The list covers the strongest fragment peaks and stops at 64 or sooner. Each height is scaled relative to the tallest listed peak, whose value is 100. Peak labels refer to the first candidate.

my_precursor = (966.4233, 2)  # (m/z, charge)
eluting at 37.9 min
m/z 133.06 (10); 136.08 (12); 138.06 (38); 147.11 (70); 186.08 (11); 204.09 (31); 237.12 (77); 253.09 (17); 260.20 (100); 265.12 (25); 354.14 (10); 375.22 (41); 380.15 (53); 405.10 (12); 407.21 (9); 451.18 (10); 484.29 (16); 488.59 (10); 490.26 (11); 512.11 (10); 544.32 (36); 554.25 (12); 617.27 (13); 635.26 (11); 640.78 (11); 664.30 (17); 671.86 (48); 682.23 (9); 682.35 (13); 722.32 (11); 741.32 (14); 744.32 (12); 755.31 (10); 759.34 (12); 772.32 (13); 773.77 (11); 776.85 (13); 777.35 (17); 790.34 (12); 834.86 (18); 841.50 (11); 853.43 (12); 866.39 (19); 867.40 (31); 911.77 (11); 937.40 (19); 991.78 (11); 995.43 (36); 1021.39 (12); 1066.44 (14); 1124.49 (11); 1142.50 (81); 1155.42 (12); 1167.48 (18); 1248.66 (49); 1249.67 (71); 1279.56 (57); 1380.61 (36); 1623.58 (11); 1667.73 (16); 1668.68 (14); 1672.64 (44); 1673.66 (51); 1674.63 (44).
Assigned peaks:
y1 +K: 147.11
y2 +I: 260.20
y3 +D: 375.22
y4 +D: 490.26
y5 +C[Propionamide]: 664.30
y7 +TT: 866.39
y8 +E: 995.43
y9 +F: 1142.50
y10 +H: 1279.56
y11 +T: 1380.61
y12^2 +T: 741.32
y13^2 +A: 776.85
y14 +D: 1667.73
b2 +TY: 265.12
b3 +D: 380.15
b4 +A: 451.18
b7 +TTH: 790.34
b8 +F: 937.40
b9 +E: 1066.44
b10 +T: 1167.48
b14: 1672.64
y9-18: 1124.49
b6-18: 635.26
b7-18: 772.32
a2: 237.12
imm. Y: 136.08
y13^2 iso1: 777.35
Rank 1: TYDATTHFETTC[Propionamide]DDIK, probability 0.99
Modifications: propionamide on C12; Theoretical neutral mass: 1930.8255 Da; Mass error: +3.4 ppm; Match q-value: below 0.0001; Protein: Rab GDP dissociation inhibitor beta (GDI2, P50395); Residues: 403-418; Protein's organism: Homo sapiens

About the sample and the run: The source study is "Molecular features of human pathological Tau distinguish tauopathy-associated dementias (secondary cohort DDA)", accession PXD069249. Source organism: Homo sapiens. The sample: material: brain tissue, Brodmann area 39; extract: sarkosyl-insoluble fraction; clinical group: Pick's disease. Digestion protease: trypsin. The fragmentation method was HCD, and the measurements were made on Q Exactive HF.